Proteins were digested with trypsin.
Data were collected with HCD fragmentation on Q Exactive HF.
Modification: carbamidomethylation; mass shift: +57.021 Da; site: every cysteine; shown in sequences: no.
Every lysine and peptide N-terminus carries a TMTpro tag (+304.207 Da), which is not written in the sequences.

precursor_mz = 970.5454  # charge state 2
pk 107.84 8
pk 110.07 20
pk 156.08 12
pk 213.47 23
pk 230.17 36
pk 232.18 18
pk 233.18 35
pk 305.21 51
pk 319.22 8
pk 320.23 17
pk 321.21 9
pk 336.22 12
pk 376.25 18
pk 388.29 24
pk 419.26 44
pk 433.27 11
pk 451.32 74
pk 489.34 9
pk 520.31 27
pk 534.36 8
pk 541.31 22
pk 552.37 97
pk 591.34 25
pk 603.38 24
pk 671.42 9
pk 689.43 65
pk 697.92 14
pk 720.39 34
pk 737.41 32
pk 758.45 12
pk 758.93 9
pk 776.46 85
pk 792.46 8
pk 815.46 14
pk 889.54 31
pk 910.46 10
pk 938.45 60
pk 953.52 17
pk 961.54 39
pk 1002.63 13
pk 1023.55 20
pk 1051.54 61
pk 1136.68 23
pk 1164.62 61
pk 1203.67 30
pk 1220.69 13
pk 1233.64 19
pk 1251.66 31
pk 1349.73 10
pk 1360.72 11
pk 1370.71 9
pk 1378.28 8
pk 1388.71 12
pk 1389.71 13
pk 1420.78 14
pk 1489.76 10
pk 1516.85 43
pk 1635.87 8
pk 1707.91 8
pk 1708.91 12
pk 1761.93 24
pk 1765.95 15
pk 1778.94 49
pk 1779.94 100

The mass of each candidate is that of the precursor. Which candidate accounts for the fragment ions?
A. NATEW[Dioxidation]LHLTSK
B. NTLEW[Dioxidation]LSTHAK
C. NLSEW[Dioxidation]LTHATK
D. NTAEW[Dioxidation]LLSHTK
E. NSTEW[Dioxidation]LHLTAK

D, sequence NTAEW[Dioxidation]LLSHTK.

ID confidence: 0.90
Peak annotations: [(110.07, "H immonium"), (305.21, "tag ion"), (419.26, "b1"), (451.32, "y1"), (520.31, "b2"), (534.36, "y2-18"), (552.37, "y2"), (591.34, "b3"), (671.42, "y3-18"), (689.43, "y3"), (720.39, "b4"), (758.45, "y4-18"), (776.46, "y4"), (889.54, "y5"), (910.46, "a5"), (938.45, "b5"), (961.54, "precursor-18^2"), (1002.63, "y6"), (1023.55, "a6"), (1051.54, "b6"), (1164.62, "b7"), (1203.67, "y7-17"), (1220.69, "y7"), (1233.64, "b8-18"), (1251.66, "b8"), (1349.73, "y8"), (1360.72, "a9"), (1370.71, "b9-18"), (1388.71, "b9"), (1389.71, "b9+i"), (1420.78, "y9"), (1489.76, "b10")]